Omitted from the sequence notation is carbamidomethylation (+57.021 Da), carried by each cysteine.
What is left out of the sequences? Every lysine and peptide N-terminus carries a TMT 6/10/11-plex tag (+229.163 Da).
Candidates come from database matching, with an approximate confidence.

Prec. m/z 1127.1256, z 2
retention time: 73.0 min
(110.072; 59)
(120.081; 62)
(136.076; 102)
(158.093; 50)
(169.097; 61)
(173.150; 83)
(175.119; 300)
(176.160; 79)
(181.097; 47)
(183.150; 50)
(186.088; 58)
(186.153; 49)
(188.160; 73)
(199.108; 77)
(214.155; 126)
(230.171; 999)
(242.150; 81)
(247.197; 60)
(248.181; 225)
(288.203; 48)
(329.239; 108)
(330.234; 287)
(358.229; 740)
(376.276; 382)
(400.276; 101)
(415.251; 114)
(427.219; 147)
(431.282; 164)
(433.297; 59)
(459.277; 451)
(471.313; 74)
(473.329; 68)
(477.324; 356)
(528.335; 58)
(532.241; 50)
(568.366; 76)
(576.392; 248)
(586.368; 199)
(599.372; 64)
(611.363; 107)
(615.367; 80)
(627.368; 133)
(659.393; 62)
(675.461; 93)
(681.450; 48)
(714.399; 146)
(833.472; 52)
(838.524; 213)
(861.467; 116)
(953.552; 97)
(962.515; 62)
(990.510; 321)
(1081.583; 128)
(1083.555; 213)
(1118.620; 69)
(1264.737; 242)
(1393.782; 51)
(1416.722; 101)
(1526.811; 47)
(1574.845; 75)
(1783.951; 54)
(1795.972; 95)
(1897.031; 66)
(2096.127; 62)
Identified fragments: y1+ +R at 175.119; y2+ +L at 288.203; b1+ +Q at 358.229; b2+ +L at 471.313; b3+ +G at 528.335; b4+ +S at 615.367; y1-NH3+ at 158.093; a1+ at 330.234; prec-NH3++ at 1118.620; cleaved tag at 230.171
Match: QLGSLGQQQLQQLNEALR
Match probability: 90%
Mods: only the fixed ones
Formula: C93[13C]4H166N29[15N]O31
Monoisotopic mass: 2252.2440 Da
Precursor error: -3.3 ppm
Intensity explained: 29%
Bonds covered: 6 of 17
Protein match: ANL29 (sepT1, Q8KUV1)
Taxon: Synechococcus elongatus
Residues the ladder does not order: L5-A16

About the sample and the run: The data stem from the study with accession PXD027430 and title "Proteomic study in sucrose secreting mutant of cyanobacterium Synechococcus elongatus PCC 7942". organism=Synechococcus elongatus PCC 7942 = FACHB-805. The sample: strain: PCC 7942. Digestion of the proteins employed trypsin. The measurements were made on Q Exactive HF.